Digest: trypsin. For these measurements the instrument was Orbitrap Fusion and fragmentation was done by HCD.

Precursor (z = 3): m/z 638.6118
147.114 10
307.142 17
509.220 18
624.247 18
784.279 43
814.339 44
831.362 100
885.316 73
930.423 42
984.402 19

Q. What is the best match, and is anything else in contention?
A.
1. KGSSNNQDVVTC(cam)DMAC(cam)K: 99%

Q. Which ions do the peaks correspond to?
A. 147.11 y1 | 307.14 y2 | 509.22 y4 | 624.25 y5 | 784.28 y6 | 885.32 y7 | 984.40 y8 | 831.36 b8 | 930.42 b9 | 814.34 b8-NH3

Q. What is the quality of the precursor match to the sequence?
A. Against the calculated m/z of 638.6099, the error is +3.0 ppm.

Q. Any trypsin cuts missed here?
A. 1, namely after K1.

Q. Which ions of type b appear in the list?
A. b8 and b9.

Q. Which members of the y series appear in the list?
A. y1, y2, y4, y5, y6, y7 and y8.